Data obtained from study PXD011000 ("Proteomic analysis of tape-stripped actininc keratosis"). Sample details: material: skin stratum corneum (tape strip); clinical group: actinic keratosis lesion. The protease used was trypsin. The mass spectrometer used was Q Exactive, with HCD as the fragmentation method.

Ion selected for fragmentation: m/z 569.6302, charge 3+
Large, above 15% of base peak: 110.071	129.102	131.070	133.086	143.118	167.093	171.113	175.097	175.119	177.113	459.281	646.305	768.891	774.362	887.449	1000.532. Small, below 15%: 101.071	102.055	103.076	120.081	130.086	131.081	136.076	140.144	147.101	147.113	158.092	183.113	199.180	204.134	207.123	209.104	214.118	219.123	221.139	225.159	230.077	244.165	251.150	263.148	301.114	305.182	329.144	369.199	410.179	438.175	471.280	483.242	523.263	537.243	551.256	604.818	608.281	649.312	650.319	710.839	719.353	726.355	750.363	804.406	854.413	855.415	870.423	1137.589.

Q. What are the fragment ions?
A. 175.119 [y1 +R], 369.199 [y2 +H[+57.0215]], 483.242 [y3 +N], 646.305 [y4 +Y], 774.362 [y5 +Q], 887.449 [y6 +L], 1000.532 [y7 +L], 1137.589 [y8 +H], 604.818 [y9++ +A], 719.353 [y11++ +ND], 768.891 [y12++ +V], 804.406 [y13++ +A], 171.113 [b2 +VA], 158.092 [y1-NH3], 870.423 [y6-NH3], 710.839 [y11-NH3++], 143.118 [a2], 209.104 [int. AH], 214.118 [int. VN], 230.077 [int. ND], 251.150 [int. HL], 301.114 [int. NDA], 329.144 [int. VND], 438.175 [int. NDAH], 101.071 [Imm-Q], 110.071 [Imm-H], 136.076 [Imm-Y]

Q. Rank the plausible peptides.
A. VAVNDAHLLQYNH[+57.0215]R (prob. 90%)

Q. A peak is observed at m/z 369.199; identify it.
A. mz=369.199; ion=y2; description=the last 2 residues (HR), charge 1+

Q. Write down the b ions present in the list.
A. b2.